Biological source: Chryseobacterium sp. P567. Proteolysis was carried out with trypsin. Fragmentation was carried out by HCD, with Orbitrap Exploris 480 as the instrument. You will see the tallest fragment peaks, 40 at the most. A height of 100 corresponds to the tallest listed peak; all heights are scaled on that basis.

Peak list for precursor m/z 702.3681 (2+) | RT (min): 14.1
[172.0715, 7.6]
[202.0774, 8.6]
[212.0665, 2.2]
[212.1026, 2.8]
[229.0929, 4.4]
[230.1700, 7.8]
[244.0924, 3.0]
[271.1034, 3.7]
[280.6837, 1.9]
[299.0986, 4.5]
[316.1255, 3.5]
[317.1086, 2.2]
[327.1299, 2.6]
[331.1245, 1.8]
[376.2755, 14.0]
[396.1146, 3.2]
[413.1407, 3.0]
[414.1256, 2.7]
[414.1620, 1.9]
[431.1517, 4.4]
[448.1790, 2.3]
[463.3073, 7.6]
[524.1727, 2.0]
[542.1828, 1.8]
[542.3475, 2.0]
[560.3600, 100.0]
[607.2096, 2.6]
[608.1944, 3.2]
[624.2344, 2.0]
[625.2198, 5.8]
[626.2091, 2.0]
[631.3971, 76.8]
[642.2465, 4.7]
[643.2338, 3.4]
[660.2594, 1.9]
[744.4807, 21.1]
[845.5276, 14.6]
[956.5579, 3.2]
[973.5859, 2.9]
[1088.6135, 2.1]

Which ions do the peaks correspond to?
ion	m/z
y1 +K(tmt)	376.2755
y2 +S	463.3073
y3 +P	560.3600
y4 +A	631.3971
y5 +I	744.4807
y6 +T	845.5276
y7 +Q	973.5859
y8 +D	1088.6135
b2 +NG	172.0715
b3 +G	229.0929
b4 +S	316.1255
b5 +D	431.1517
b7 +QT	660.2594
y3-H2O	542.3475
y7-NH3	956.5579
b3-NH3	212.0665
b4-NH3	299.0986
b5-H2O	413.1407
b5-NH3	414.1256
b6-NH3	542.1828
b7-H2O	642.2465
b7-NH3	643.2338
int(DQ)	244.0924
int(GGSD)	317.1086
int(SDQ)	331.1245
cleaved tag	230.1700

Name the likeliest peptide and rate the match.
NGGSDQTIAPSK(tmt)
How sure: 99%